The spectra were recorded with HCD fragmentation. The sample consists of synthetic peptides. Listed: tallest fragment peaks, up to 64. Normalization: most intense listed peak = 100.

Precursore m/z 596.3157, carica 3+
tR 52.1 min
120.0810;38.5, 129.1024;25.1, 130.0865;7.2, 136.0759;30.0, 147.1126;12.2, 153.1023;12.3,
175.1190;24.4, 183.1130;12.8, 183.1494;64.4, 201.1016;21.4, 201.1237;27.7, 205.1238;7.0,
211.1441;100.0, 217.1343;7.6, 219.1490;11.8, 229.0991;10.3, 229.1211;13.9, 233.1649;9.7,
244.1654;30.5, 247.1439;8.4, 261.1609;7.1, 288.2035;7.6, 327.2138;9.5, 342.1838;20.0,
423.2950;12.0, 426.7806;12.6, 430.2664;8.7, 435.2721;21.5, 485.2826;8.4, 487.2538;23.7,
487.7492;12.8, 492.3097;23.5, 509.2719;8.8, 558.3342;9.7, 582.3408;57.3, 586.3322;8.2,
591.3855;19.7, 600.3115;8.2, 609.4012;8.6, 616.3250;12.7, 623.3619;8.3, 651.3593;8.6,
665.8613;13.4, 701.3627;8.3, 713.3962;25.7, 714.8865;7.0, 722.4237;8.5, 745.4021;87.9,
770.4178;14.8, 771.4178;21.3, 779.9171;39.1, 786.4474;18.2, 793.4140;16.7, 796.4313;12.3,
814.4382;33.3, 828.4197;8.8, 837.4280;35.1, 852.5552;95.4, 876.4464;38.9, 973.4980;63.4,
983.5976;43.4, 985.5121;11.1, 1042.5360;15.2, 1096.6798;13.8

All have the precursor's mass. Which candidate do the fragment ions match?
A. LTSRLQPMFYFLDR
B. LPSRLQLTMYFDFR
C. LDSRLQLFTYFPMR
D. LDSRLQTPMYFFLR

D, i.e. LDSRLQTPMYFFLR.

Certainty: 0.99
Assigned peaks: 120.0810 F immonium, 136.0759 Y immonium, 175.1190 y1, 201.1237 a2, 229.0991 internal PM, 229.1211 b2, 233.1649 internal FL-CO, 261.1609 internal FL, 288.2035 y2, 435.2721 y3, 485.2826 internal SRLQ, 487.2538 y7^2, 582.3408 y4, 713.3962 b6, 745.4021 y5, 779.9171 y12^2, 786.4474 a7, 796.4313 b7-H2O, 814.4382 b7, 828.4197 y13-H2O^2, 837.4280 y13^2, 876.4464 y6, 973.4980 y7, 1042.5360 b9